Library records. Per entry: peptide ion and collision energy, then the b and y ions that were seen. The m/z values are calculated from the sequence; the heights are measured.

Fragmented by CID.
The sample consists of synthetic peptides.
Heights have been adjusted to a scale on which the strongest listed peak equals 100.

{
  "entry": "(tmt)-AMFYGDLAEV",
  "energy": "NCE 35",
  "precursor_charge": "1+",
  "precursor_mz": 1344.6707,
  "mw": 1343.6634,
  "mz": [432.248, 579.316, 742.380, 799.401, 913.430, 914.428, 1027.512, 1098.549, 1227.592],
  "intensity": [6, 14, 17, 8, 3, 100, 48, 60, 77],
  "ion": ["b2", "b3", "b4", "b5", "y8", "b6", "b7", "b8", "b9"]
}

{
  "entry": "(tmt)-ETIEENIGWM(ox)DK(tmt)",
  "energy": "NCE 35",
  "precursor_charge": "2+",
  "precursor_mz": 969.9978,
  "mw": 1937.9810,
  "mz": [359.213, 376.276, 573.345, 702.387, 831.430, 881.439, 945.473, 1058.557, 1108.566, 1115.578, 1237.608, 1301.657, 1366.651, 1563.720],
  "intensity": [20, 100, 20, 40, 60, 60, 60, 80, 40, 40, 20, 20, 20, 60],
  "ion": ["b1", "y1", "b3", "b4", "b5", "y5", "b6", "b7", "y7", "b8", "y8", "b9", "y9", "b11"]
}

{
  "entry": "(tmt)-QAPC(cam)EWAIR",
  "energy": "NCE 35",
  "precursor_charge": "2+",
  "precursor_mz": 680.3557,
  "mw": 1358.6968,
  "mz": [288.203, 358.229, 359.240, 429.266, 466.226, 501.745, 526.319, 545.319, 674.362, 686.349, 815.392, 834.393, 931.445, 1001.471, 1002.483, 1072.508, 1185.592],
  "intensity": [3, 63, 14, 57, 2, 2, 2, 77, 3, 7, 91, 4, 100, 19, 84, 37, 27],
  "ion": ["y2", "b1", "y3", "b2", "y7++", "y8++", "b3", "y4", "y5", "b4", "b5", "y6", "y7", "b6", "y8", "b7", "b8"]
}

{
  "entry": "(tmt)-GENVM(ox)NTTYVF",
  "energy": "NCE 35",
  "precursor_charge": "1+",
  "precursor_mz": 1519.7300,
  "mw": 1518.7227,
  "mz": [530.277, 629.346, 776.381, 890.424, 991.472, 1092.519, 1255.583, 1354.651],
  "intensity": [5, 12, 4, 6, 11, 16, 48, 100],
  "ion": ["b3", "b4", "b5", "b6", "b7", "b8", "b9", "b10"]
}

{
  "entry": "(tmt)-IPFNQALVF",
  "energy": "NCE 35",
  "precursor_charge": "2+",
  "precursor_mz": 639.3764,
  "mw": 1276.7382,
  "mz": [265.155, 343.254, 900.514, 935.499, 1013.598],
  "intensity": [30, 30, 20, 40, 100],
  "ion": ["y2", "b1", "b6", "y8", "b7"]
}

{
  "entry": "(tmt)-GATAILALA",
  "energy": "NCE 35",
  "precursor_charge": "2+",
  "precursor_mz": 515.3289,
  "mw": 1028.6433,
  "mz": [203.139, 643.398, 756.482, 827.519],
  "intensity": [20, 10, 20, 100],
  "ion": ["y2", "b5", "b6", "b7"]
}

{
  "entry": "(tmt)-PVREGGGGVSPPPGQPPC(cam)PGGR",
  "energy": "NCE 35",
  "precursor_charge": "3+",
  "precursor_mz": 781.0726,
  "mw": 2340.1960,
  "mz": [273.626, 370.679, 384.732, 386.215, 470.264, 511.745, 519.798, 546.245, 560.272, 563.314, 582.393, 608.798, 611.841, 643.298, 652.314, 660.367, 701.848, 708.893, 711.435, 730.359, 737.404, 740.351, 758.870, 768.457, 787.381, 801.433, 815.891, 849.960, 868.409, 880.413, 882.500, 925.431, 939.521, 978.502, 1022.484, 1038.589, 1055.539, 1084.049, 1119.536, 1125.621, 1216.589, 1222.674, 1303.621, 1601.860],
  "intensity": [1, 11, 1, 5, 7, 8, 6, 5, 34, 36, 3, 100, 15, 7, 8, 19, 3, 9, 5, 7, 18, 49, 22, 9, 3, 41, 1, 3, 3, 3, 1, 6, 3, 4, 31, 16, 3, 8, 29, 48, 16, 2, 3, 4],
  "ion": ["y5++", "y7++", "b5++", "y4", "b8++", "y10++", "b9++", "y5", "y11++", "b10++", "b3", "y12++", "b11++", "y6", "y13++", "b12++", "y14++", "b13++", "b4", "y15++", "b14++", "y7", "y16++", "b5", "y17++", "b15++", "y18++", "b16++", "y8", "y19++", "b7", "y9", "b8", "b18++", "y10", "b9", "b20++", "b21++", "y11", "b10", "y12", "b11", "y13", "b15"]
}

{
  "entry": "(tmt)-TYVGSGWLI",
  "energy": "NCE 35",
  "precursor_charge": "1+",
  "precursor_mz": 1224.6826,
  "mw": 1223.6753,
  "mz": [494.281, 593.350, 632.340, 650.371, 731.409, 737.403, 794.425, 894.472, 980.504, 1093.588],
  "intensity": [13, 23, 2, 12, 1, 16, 27, 3, 83, 100],
  "ion": ["b2", "b3", "y6", "b4", "y7", "b5", "b6", "y8", "b7", "b8"]
}

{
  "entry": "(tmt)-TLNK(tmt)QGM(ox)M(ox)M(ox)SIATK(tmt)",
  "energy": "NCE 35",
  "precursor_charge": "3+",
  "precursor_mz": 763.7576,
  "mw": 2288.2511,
  "mz": [331.218, 376.276, 444.302, 458.305, 477.323, 522.334, 548.361, 550.845, 558.345, 624.363, 661.445, 687.835, 697.880, 748.477, 814.914, 866.464, 871.456, 906.975, 915.603, 923.485, 980.028, 1043.661, 1100.683, 1247.718],
  "intensity": [14, 43, 21, 21, 43, 36, 100, 21, 14, 36, 50, 7, 36, 50, 14, 14, 64, 29, 14, 21, 14, 7, 7, 7],
  "ion": ["b1", "y1", "b2", "b4++", "y2", "b5++", "y3", "b6++", "b3", "b7++", "y4", "y10++", "b8++", "y5", "b10++", "y11++", "b11++", "b12++", "b4", "y12++", "y13++", "b5", "b6", "b7"]
}

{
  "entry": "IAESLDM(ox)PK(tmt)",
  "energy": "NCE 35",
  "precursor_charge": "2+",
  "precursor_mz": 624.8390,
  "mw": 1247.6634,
  "mz": [185.128, 314.171, 368.199, 376.276, 401.203, 424.741, 468.257, 473.328, 514.287, 532.778, 568.297, 629.314, 735.391, 776.349, 848.475, 873.402, 935.507, 1064.550],
  "intensity": [2, 4, 3, 17, 5, 3, 9, 100, 9, 17, 6, 2, 41, 26, 9, 2, 11, 1],
  "ion": ["b2", "b3", "y4++", "y1", "b4", "y5++", "y6++", "y2", "b5", "y7++", "y8++", "b6", "y4", "b7", "y5", "b8", "y6", "y7"]
}

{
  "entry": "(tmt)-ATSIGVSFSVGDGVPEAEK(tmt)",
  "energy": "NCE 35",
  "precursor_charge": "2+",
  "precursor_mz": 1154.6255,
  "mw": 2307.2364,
  "mz": [376.276, 402.255, 489.287, 505.318, 576.355, 602.371, 615.332, 658.848, 659.393, 705.398, 732.383, 758.461, 802.451, 825.433, 845.493, 853.944, 901.519, 910.486, 958.541, 992.561, 1004.525, 1073.568, 1079.593, 1130.589, 1178.662, 1229.657, 1235.683, 1316.690, 1350.710, 1407.732, 1463.758, 1506.800, 1550.790, 1649.858, 1706.880, 1732.896, 1803.933, 1819.964, 1906.996, 1932.975],
  "intensity": [12, 6, 13, 6, 16, 14, 1, 2, 24, 2, 2, 27, 100, 2, 16, 2, 7, 8, 100, 10, 1, 9, 22, 32, 7, 9, 8, 17, 75, 12, 10, 42, 23, 3, 15, 6, 4, 3, 2, 6],
  "ion": ["y1", "b2", "b3", "y2", "y3", "b4", "y10++", "y11++", "b5", "y4", "y12++", "b6", "y5", "y14++", "b7", "y15++", "y6", "y16++", "y7", "b8", "y18++", "y8", "b9", "y9", "b10", "y10", "b11", "y11", "b12", "b13", "y12", "b14", "y13", "y14", "y15", "b16", "b17", "y16", "y17", "b18"]
}

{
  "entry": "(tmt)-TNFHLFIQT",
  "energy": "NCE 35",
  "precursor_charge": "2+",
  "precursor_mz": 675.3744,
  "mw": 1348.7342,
  "mz": [248.124, 361.208, 365.198, 421.740, 495.274, 508.277, 510.269, 551.816, 592.329, 615.845, 621.361, 729.388, 758.420, 842.472, 989.541, 1102.625],
  "intensity": [3, 2, 7, 25, 58, 2, 1, 54, 4, 100, 2, 10, 1, 17, 15, 19],
  "ion": ["y2", "y3", "b4++", "b5++", "b6++", "y4", "y8++", "b7++", "b3", "b8++", "y5", "b4", "y6", "b5", "b6", "b7"]
}

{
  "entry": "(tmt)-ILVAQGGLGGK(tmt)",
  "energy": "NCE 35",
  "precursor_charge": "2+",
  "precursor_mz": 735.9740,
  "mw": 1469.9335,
  "mz": [343.254, 376.276, 433.297, 456.338, 458.774, 490.319, 555.407, 603.403, 626.444, 660.424, 717.446, 754.502, 811.524, 845.504, 868.545, 916.541, 981.629, 1015.610, 1038.651, 1095.672, 1128.694],
  "intensity": [51, 12, 11, 71, 8, 46, 73, 11, 49, 26, 76, 43, 15, 33, 18, 100, 30, 58, 10, 8, 67],
  "ion": ["b1", "y1", "y2", "b2", "y8++", "y3", "b3", "y4", "b4", "y5", "y6", "b5", "b6", "y7", "b7", "y8", "b8", "y9", "b9", "b10", "y10"]
}